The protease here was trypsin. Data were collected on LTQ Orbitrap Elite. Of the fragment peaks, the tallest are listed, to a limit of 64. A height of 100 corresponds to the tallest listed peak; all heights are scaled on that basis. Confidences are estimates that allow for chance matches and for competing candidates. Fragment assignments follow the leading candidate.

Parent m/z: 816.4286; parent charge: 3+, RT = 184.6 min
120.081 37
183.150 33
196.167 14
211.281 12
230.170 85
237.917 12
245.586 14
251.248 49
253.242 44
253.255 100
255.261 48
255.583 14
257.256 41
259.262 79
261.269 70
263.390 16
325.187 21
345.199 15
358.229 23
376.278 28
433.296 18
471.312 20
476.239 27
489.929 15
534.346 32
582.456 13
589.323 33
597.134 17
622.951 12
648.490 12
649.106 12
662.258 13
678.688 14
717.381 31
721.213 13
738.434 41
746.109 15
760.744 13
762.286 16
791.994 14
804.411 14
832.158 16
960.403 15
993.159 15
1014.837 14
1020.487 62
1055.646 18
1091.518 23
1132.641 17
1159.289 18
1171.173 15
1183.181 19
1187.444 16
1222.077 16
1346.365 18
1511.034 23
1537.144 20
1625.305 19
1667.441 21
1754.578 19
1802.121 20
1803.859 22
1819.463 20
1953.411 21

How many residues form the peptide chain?
Peptide length = 18 residues.

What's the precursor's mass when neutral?
2446.264 Da, i.e. (m/z − 1.00728) × 3.

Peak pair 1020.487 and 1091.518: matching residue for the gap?
The gap is 71.031, which matches alanine (A), residue mass 71.037.

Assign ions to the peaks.
tag ion (230.170), b7 (1020.487), y5 (738.434), imm F (120.081), b3 (589.323), y3 (534.346), b4 (717.381), y1 (376.278), b2 (476.239), b8 (1091.518), PLN internal (325.187), y2 (433.296), b1 (345.199), b5 (804.411)

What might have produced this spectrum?
(+229.16)-DMLQSTDAFPLNFGFTGK(+229.16)
Est. probability: 99%

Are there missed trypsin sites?
Zero missed sites.

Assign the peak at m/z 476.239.
The peak at m/z 476.239 is assigned to b2, which represents the first 2 residues (DM), charge 1+.

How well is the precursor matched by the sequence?
Taking 816.4276 as the calculated m/z, the error equals +1.3 ppm.

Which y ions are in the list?
y1, y2, y3 and y5.